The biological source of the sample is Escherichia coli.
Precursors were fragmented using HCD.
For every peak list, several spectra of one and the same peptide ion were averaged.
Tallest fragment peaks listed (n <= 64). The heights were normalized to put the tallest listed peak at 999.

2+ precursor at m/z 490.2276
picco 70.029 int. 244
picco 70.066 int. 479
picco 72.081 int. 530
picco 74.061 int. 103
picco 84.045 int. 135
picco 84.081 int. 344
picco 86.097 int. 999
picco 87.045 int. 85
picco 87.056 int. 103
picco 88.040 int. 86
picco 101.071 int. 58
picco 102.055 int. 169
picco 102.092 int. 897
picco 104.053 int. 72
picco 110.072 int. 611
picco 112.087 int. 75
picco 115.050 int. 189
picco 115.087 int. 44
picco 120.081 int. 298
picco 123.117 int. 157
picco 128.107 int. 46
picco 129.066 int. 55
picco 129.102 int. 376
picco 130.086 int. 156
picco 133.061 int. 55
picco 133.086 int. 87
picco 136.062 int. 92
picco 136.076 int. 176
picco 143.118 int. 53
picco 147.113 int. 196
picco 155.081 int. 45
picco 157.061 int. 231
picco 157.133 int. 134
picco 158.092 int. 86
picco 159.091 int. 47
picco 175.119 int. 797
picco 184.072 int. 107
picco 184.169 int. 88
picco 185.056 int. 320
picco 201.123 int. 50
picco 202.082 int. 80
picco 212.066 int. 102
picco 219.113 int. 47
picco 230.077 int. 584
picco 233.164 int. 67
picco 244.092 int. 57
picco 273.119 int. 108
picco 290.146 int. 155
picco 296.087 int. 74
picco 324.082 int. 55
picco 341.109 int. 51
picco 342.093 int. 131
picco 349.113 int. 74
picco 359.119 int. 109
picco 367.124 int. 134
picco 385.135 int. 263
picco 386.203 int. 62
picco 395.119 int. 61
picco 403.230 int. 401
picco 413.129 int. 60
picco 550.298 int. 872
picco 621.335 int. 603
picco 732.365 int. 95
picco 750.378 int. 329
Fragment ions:
175.12 y1+ +R
290.15 y2+ +D
403.23 y3+ +L
550.30 y4+ +F
621.34 y5+ +A
750.38 y6+ +E
230.08 b2+ +NN(deam)
359.12 b3+ +E
158.09 y1-NH3+
273.12 y2-NH3+
386.20 y3-NH3+
732.37 y6-H2O+
212.07 b2-H2O+
341.11 b3-H2O+
342.09 b3-NH3+
413.13 b4-NH3+
87.06 a1+
202.08 a2+
219.11 int(AF)
84.05 imm E-H2O
86.10 imm L/I
88.04 imm D
102.06 imm E
112.09 imm R-NH3
120.08 imm F
Sequences that fit:
  NN(deam)EAFLDR	likely, 65%
  N(deam)NEAFLDR	unlikely, 30%
The site of the modification is ambiguous.